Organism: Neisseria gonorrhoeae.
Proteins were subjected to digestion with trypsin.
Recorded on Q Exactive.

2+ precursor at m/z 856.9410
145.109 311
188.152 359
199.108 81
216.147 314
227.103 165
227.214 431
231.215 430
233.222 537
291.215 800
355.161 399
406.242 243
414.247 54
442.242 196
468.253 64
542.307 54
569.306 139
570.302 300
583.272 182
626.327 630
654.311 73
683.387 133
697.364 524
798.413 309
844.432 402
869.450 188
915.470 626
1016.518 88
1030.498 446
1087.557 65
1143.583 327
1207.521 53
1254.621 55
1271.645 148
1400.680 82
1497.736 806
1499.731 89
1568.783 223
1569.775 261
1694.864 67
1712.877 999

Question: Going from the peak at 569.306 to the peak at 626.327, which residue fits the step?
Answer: gap=57.021; residue=glycine (G); residue mass=57.021

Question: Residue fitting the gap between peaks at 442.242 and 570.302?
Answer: The gap is 128.060, which matches glutamine (Q), residue mass 128.059.

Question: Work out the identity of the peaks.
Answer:
| m/z | ion |
|---|---|
| 145.109 | intact tag |
| 188.152 | a1 |
| 199.108 | internal-PE-CO |
| 216.147 | b1 |
| 227.103 | internal-PE |
| 291.215 | y1 |
| 355.161 | internal-PEQ |
| 406.242 | y2 |
| 414.247 | a3 |
| 442.242 | b3 |
| 542.307 | a4 |
| 569.306 | y3 |
| 570.302 | b4 |
| 583.272 | internal-PEQLD |
| 626.327 | y4 |
| 654.311 | internal-PEQLDA |
| 683.387 | b5 |
| 697.364 | y5 |
| 798.413 | b6 |
| 844.432 | y6 |
| 869.450 | b7 |
| 915.470 | y7 |
| 1016.518 | b8 |
| 1030.498 | y8 |
| 1087.557 | b9 |
| 1143.583 | y9 |
| 1254.621 | y10-NH3 |
| 1271.645 | y10 |
| 1400.680 | y11 |
| 1497.736 | y12 |
| 1712.877 | parent |

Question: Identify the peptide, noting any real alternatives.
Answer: (itraq4)-APEQLDAFAGYDK(itraq4) 99%

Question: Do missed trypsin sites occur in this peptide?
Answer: Zero.

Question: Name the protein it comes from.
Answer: 5-methyltetrahydropteroyltriglutamate--homocysteine methyltransferase (metE, Q5F863), residues 266 to 278.

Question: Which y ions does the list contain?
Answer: y1, y2, y3, y4, y5, y6, y7, y8, y9, y10, y11 and y12.

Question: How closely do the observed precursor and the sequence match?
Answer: Expected m/z 856.9403; deviation +0.8 ppm.